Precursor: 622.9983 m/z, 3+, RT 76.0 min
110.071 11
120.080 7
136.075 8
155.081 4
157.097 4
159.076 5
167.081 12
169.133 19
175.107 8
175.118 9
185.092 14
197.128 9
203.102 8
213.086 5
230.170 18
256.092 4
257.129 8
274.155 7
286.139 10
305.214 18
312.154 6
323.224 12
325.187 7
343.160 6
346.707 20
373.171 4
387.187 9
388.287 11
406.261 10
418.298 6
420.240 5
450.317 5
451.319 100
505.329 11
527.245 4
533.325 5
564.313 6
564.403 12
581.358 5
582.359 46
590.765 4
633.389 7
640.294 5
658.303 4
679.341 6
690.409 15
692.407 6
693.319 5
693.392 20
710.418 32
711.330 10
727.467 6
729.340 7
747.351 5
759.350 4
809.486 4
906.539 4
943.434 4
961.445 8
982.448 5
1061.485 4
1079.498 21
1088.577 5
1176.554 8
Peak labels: {"451.32": "y1", "582.36": "y2", "710.42": "y3", "693.39": "y3-NH3", "169.13": "int PV-CO", "305.21": "intact tag", "185.09": "b2-H2O", "286.14": "b3-H2O", "197.13": "int PV", "387.19": "int TGLD", "203.10": "b2", "961.45": "b10", "175.11": "a2", "729.34": "b8-H2O", "325.19": "int PVQ", "692.41": "y3-H2O", "343.16": "b4-H2O", "312.15": "int VDP", "159.08": "int TG", "213.09": "int DP", "747.35": "b8", "373.17": "int GLDS", "658.30": "b7-H2O", "906.54": "y5", "943.43": "b10-H2O", "809.49": "y4"}
Rank 1: TTTGLDSAVDPVQMK(tmtpro)
Confidence: high
Close rivals: -
Formula: C73[13C]7H136N18[15N]2O28S; Calculated monoisotopic mass: 1865.9729 Da; Mass error: +0.1 ppm; Bonds covered: 7 of 14; Source protein: ATP-dependent zinc metalloprotease YME1L1 (Yme1l1, O88967); Residues: 262-276

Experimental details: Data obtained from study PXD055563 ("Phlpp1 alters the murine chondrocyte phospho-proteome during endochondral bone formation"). Derived from Mus musculus. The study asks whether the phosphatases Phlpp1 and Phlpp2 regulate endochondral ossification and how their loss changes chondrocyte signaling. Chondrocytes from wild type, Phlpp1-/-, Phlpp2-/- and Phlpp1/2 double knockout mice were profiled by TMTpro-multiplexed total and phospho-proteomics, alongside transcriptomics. Digestion protease: trypsin. Spectra from Orbitrap Fusion Lumos.